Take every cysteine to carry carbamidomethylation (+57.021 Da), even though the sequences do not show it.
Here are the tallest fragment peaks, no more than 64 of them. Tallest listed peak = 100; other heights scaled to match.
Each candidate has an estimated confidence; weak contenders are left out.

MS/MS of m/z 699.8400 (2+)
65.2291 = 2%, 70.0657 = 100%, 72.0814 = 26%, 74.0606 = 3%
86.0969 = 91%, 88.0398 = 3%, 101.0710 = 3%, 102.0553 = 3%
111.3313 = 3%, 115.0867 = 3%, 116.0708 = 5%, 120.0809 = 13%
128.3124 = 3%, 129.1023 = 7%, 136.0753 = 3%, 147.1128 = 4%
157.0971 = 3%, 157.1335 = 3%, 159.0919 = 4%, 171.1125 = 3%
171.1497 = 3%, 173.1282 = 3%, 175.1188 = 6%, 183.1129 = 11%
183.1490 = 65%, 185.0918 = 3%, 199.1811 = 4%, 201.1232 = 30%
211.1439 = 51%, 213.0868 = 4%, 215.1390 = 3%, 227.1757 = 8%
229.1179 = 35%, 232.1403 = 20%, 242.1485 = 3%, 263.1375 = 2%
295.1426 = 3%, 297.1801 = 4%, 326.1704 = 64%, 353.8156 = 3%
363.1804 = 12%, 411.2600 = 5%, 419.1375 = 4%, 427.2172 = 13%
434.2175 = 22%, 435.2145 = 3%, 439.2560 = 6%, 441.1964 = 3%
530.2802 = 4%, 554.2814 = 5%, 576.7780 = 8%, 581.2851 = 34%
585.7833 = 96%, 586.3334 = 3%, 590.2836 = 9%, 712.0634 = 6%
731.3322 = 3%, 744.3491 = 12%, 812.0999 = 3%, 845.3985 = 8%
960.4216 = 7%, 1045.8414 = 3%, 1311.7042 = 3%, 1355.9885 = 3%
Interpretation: LDPLDTYFAMGR
Estimated probability: 0.99
PTMs: none; Molecular formula: C63H95N15O19S; Mass error: +0.4 ppm; Matched intensity: 83%; From protein: 5-methyltetrahydropteroyltriglutamate--homocysteine S-methyltransferase (CNAG_01890, J9VXF1); Neutral mass: 1397.665 Da
Ions assigned:
- y(1), 175.1188
- y(2), 232.1403
- y(3), 363.1804
- y(4), 434.2175
- y(5), 581.2851
- y(6), 744.3491
- y(7), 845.3985
- y(8), 960.4216
- y(10) 2+, 585.7833
- b(2), 229.1179
- b(3), 326.1704
- b(4), 439.2560
- b(5), 554.2814
- y(10)-H2O 2+, 576.7780
- a(2), 201.1232
- a(4), 411.2600
- PL-CO internal, 183.1490
- DP-CO internal, 185.0918
- PL internal, 211.1439
- DP internal, 213.0868
- PLDT internal, 427.2172
- DPLD internal, 441.1964
- PLDTY internal, 590.2836
- imm. P, 70.0657
- imm. T, 74.0606
- imm. L/I, 86.0969
- imm. D, 88.0398
- imm. F, 120.0809
- imm. Y, 136.0753

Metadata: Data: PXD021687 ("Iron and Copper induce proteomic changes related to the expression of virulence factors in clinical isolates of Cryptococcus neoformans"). Taxonomy: Cryptococcus neoformans VNI. Sample conditions: strain: clinical isolate 2807 (VNI); material: cytoplasmic protein extract of yeast cells; medium: minimal medium. The protease used was trypsin. The measurements were made on Q Exactive HF.